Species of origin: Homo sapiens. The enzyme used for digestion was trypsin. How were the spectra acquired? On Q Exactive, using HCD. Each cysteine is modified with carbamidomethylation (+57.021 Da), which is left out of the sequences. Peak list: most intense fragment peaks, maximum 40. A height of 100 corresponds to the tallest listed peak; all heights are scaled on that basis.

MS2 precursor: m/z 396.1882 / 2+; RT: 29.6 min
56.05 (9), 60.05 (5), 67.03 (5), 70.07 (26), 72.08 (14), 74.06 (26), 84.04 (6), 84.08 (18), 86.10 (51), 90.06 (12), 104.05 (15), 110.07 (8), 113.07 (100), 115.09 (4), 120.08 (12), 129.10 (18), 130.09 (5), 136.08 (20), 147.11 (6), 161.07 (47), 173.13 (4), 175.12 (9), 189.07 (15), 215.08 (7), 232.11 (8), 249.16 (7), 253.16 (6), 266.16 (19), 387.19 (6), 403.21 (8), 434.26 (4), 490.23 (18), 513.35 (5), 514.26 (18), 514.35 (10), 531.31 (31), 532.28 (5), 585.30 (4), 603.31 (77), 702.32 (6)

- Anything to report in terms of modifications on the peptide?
  None to report.

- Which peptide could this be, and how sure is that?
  {"GMLREDA": 0.85}

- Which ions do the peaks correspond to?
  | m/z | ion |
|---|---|
| 603.31 | y5 |
| 86.10 | imm L/I |
| 161.07 | a2 |
| 514.26 | int. LRED |
| 490.23 | y4 |
| 189.07 | b2 |
| 104.05 | imm M |
| 90.06 | y1 |
| 84.04 | imm E-H2O |
| 702.32 | b6 |
| 585.30 | y5-H2O |

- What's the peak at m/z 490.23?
  What appears at m/z 490.23 is y4, namely the last 4 residues (REDA), charge 1+.

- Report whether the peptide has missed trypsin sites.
  1 left uncut: after R4.